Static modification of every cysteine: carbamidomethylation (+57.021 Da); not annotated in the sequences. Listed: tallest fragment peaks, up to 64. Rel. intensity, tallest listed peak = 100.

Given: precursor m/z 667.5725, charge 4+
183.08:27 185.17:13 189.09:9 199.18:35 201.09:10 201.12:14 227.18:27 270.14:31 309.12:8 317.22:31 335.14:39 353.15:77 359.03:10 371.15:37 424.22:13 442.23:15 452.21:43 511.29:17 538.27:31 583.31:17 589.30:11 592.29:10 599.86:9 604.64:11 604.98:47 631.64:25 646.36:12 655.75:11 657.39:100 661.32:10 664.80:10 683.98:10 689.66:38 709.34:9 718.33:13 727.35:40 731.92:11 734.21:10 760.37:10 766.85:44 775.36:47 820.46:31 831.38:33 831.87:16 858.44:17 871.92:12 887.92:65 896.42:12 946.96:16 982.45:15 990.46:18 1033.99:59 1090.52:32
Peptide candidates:
1) EASTVLSSTK(gg)NEEENNYPKDGIK (prob. 99%)
Theoretical neutral mass: 2666.2671 Da | Precursor error: -2.3 ppm | Explained intensity: 55% | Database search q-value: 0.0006 | From protein: Myeloid cell nuclear differentiation antigen-like protein (Mndal, D0QMC3) | Position in protein: 508-530 | Neutral mass: 2666.261 Da
What each peak is: b2-H2O (183.08), internal ST (189.09), b2 (201.09), internal TV (201.12), y3 (317.22), b4-H2O (371.15), internal PKDGI (511.29), b6-H2O (583.31), y10²⁺ (589.30), y15³⁺ (631.64), y6 (657.39), y17³⁺ (689.66), y12-H2O²⁺ (709.34), y12²⁺ (718.33), y18³⁺ (727.35), y19³⁺ (760.37), y13-NH3²⁺ (766.85), y13²⁺ (775.36), y7 (820.46), y14-NH3²⁺ (887.92), y14²⁺ (896.42), y15²⁺ (946.96), y16²⁺ (990.46), y17²⁺ (1033.99), y18²⁺ (1090.52)

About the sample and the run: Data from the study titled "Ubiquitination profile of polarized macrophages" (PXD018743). The biological material was derived from Mus musculus. Conditions of this sample: material: macrophages; treatment: lipopolysaccharide; extract: K-ε-GG ubiquitin remnant peptide enrichment. The protease here was trypsin. Recorded with HCD fragmentation (instrument: Q Exactive).